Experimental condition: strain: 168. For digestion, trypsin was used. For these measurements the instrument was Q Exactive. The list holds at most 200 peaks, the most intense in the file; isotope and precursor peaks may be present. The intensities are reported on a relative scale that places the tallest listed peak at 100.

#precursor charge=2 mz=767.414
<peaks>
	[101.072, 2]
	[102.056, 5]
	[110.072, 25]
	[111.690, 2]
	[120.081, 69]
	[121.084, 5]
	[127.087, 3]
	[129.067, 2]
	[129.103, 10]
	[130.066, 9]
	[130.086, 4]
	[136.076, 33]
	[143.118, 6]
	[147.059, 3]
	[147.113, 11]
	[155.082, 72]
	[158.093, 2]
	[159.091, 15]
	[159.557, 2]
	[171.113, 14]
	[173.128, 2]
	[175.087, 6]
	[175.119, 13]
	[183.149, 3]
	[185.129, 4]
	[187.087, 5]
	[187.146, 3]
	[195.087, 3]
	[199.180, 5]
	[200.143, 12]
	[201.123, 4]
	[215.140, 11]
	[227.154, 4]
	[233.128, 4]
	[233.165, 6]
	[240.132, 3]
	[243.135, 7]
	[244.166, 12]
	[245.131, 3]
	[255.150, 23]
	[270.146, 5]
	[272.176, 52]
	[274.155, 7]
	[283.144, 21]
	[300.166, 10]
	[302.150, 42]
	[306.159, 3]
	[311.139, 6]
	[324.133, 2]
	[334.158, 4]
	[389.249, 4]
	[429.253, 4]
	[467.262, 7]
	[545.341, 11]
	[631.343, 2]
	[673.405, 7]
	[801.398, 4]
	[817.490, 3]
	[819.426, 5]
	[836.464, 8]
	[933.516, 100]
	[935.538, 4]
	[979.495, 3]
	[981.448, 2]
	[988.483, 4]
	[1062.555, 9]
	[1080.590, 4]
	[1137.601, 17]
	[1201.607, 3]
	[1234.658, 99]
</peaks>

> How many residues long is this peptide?
Peptide length = 13 residues.

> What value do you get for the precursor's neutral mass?
Computed: 1532.813 Da. Method: (m/z − 1.00728) × 2.

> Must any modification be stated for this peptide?
No.

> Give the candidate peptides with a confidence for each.
WLPGFPYQGVTIR - near certain

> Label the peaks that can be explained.
933.516: y8, 1234.658: y11, 155.082: int(PG), 120.081: imm. F, 272.176: a2, 302.150: int(PGF), 136.076: imm. Y, 1137.601: y10, 159.091: imm. W, 175.119: y1, 215.140: int(TI), 545.341: y5, 836.464: y7, 673.405: y6, 467.262: y8^2+, 819.426: y7-NH3, 121.084: imm. F isotope, 1080.590: y9, 201.123: int(VT), 389.249: y3, 127.087: int(PG-CO), 187.146: int(TI-CO), 101.072: imm. Q, 173.128: int(VT-CO), 158.093: y1-NH3